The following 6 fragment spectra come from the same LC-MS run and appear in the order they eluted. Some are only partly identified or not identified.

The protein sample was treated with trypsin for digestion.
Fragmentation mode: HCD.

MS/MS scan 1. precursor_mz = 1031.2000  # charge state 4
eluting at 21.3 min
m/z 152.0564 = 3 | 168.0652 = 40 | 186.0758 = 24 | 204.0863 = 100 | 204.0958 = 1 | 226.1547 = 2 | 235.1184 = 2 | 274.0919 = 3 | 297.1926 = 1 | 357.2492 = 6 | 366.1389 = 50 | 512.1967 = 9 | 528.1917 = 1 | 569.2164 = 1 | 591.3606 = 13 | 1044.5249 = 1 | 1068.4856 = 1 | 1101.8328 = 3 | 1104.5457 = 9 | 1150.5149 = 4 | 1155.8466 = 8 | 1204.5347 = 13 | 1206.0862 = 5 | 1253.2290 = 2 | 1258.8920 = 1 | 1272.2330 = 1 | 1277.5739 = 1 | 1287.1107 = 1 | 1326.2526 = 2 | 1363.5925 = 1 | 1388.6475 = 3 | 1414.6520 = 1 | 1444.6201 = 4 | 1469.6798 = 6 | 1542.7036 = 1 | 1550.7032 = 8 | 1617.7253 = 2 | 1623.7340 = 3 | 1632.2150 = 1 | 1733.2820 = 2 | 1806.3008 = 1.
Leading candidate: unassigned

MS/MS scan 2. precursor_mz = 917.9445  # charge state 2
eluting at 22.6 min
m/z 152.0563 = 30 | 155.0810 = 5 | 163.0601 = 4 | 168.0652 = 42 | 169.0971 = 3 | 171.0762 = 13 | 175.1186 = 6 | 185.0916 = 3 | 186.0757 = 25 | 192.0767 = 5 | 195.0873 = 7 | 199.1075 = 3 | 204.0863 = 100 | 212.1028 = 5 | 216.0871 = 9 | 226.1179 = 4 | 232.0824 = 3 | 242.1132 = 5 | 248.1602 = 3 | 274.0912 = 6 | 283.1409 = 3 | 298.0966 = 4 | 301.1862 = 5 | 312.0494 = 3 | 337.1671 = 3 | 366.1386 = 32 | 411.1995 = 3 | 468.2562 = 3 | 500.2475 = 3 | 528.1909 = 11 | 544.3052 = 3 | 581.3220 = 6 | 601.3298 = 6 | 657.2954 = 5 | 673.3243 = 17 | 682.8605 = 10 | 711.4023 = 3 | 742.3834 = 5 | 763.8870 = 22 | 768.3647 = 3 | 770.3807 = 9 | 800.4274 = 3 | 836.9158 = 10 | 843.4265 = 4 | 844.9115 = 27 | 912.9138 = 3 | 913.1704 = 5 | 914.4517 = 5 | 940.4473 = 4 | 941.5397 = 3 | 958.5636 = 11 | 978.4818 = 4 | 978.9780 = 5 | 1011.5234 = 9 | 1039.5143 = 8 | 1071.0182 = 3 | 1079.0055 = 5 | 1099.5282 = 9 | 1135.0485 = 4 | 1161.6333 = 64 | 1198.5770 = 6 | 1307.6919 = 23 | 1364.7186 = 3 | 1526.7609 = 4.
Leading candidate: TPLTANITK, glycosylated (about 876 Da of glycan, composition uncertain), probability 90%
Annotated peaks:
204.0863: HexNAc
1161.6333: Y1
168.0652: HexNAc-2H2O
366.1386: HexHexNAc
844.9115: Y4++
186.0757: HexNAc-H2O
1307.6919: Y1+Fuc
763.8870: Y3++
528.1909: Hex2HexNAc
958.5636: Y0
682.8605: Y2++
581.3220: Y1++
1526.7609: Y3
1364.7186: Y2
248.1602: y2
711.4023: b7
199.1075: b2

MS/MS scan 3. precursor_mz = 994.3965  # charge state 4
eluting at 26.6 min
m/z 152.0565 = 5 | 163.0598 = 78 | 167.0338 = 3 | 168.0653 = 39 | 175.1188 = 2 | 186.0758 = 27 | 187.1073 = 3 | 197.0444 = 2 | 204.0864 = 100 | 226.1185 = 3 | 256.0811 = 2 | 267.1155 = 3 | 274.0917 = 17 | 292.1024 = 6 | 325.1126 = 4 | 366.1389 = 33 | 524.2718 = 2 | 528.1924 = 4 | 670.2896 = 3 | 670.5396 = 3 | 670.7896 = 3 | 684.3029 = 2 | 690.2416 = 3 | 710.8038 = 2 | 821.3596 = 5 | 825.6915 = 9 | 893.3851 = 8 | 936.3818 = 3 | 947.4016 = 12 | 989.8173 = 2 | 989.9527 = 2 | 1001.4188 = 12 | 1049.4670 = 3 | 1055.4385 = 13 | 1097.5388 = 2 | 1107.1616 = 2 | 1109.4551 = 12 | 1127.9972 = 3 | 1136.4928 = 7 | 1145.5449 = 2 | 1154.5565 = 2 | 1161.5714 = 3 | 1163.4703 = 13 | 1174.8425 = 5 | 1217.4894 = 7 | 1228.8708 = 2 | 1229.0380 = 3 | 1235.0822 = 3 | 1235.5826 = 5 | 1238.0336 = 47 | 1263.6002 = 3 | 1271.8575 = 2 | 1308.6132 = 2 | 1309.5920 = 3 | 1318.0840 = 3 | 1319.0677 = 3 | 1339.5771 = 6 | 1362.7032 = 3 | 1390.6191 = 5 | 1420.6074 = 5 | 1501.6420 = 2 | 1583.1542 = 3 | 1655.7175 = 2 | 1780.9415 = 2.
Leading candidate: MYNC[Carbamidomethyl]TTTHTLLDHC[Carbamidomethyl]TFEK, glycosylated (about 1703 Da of glycan, composition uncertain), probability 90%
Annotated peaks:
204.0864: HexNAc
1238.0336: Y1++
168.0653: HexNAc-2H2O
366.1389: HexHexNAc
186.0758: HexNAc-H2O
1055.4385: Y5+++
947.4016: Y3+++
1001.4188: Y4+++
825.6915: Y1+++
893.3851: Y2+++
1136.4928: Y0++
1339.5771: Y2++
821.3596: y6
1420.6074: Y3++
528.1924: Hex2HexNAc
670.7896: Y2++++ M+2
1263.6002: y10
267.1155: a2
670.5396: Y2++++ M+1
936.3818: y7
1049.4670: y8
670.2896: Y2++++
1501.6420: Y4++
684.3029: y5
1145.5449: y9-NH3
524.2718: y4
710.8038: Y3++++

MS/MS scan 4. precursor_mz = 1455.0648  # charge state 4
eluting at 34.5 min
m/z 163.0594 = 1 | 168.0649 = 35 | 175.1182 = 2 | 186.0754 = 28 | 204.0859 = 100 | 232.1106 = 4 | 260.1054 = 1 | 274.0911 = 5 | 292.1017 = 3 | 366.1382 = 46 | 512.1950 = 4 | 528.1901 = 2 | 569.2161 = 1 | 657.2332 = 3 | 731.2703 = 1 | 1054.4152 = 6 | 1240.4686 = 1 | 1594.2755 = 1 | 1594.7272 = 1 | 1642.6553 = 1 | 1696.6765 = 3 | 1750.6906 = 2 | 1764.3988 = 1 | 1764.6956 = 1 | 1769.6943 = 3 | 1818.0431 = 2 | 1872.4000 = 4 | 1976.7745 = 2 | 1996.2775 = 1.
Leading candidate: no peptide assigned

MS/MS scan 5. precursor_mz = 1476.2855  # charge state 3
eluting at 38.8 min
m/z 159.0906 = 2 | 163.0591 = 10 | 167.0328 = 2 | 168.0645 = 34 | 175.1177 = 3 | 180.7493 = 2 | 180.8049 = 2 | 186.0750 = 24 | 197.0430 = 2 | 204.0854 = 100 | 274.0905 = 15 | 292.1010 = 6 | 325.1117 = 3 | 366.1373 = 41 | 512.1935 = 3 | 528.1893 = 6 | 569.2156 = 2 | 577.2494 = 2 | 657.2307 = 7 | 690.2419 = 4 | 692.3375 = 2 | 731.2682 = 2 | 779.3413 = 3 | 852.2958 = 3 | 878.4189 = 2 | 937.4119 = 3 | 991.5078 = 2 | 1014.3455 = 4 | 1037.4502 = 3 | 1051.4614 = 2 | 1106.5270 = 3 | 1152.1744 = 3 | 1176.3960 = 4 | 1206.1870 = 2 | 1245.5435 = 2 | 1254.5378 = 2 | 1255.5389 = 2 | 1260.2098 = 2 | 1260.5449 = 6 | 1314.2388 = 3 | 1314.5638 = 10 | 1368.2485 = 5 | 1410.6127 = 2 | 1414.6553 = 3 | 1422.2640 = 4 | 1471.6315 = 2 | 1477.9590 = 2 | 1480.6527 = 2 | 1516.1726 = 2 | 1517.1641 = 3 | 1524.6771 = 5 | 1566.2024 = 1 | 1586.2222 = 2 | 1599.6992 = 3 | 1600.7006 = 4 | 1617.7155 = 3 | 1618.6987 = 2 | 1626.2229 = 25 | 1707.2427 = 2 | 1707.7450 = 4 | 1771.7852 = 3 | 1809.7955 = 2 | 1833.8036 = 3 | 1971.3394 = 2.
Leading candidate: MKFDGLWIDMNEPSSFVNGTTTNQC[Carbamidomethyl]R, glycosylated (about 1378 Da of glycan, composition uncertain), probability 90%
Annotated peaks:
204.0854: HexNAc
366.1373: HexHexNAc
168.0645: HexNAc-2H2O
1626.2229: Y1++
186.0750: HexNAc-H2O
1314.5638: Y5+++ M+1
1260.5449: Y4+++ M+1
528.1893: Hex2HexNAc
1524.6771: Y0++
175.1177: y1
1152.1744: Y2+++
937.4119: y8
1314.2388: Y5+++
1106.5270: b9
779.3413: y6
991.5078: b8
1480.6527: b12
159.0906: Imm-W
692.3375: b6
1206.1870: Y3+++
1260.2098: Y4+++
878.4189: b7
1255.5389: y22-NH3++
1051.4614: y9
577.2494: y4

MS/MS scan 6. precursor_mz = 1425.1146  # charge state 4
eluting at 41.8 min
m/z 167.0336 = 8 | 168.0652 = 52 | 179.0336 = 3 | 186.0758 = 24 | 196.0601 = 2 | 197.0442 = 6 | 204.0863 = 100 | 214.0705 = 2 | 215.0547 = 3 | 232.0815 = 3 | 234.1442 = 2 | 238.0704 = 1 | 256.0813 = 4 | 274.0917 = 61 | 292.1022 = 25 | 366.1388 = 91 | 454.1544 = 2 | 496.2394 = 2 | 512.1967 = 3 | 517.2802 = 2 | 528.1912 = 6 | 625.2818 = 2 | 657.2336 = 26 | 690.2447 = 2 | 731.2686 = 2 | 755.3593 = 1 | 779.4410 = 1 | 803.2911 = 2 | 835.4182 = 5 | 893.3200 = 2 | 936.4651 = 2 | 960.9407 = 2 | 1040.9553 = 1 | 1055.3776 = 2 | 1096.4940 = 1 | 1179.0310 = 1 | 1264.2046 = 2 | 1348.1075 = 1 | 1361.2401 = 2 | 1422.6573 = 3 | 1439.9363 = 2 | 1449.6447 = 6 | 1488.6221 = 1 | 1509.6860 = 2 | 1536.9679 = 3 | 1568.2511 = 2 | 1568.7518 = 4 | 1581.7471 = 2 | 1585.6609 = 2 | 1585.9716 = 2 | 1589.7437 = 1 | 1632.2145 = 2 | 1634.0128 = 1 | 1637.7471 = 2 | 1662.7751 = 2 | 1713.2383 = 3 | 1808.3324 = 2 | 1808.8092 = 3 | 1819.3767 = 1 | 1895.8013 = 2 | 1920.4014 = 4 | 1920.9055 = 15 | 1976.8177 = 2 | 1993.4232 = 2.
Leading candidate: AN[Glycan:HexNAc4Hex5Fuc1NeuAc1]TSQPGVLQGGAVYLC[Carbamidomethyl]PWGASPTQC[Carbamidomethyl]TPIEFDSK with an M+1 precursor, probability 90%
Intensity explained: 83% | Residues whose order the peaks leave open: A1-Q5, P6-V14, Y15-L16, P18-W19, G20-A21, P23-Q25, P28-I29, F31-D32, S33-K34
Annotated peaks:
204.0863: HexNAc
366.1388: HexHexNAc
274.0917: NeuAc-H2O
168.0652: HexNAc-2H2O
657.2336: HexHexNAcNeuAc
292.1022: NeuAc
186.0758: HexNAc-H2O
1920.9055: Y1++ M+1
528.1912: Hex2HexNAc
835.4182: y7
1568.7518: y29++ M+1
1920.4014: Y1++
1422.6573: y12
512.1967: HexHexNAcFuc
1993.4232: Y1+Fuc++
625.2818: y5
1509.6860: y13
1637.7471: y15
1568.2511: y29++
496.2394: y4
960.9407: y17++
936.4651: y8
234.1442: y2
1040.9553: y18++
1096.4940: y9
1179.0310: y20++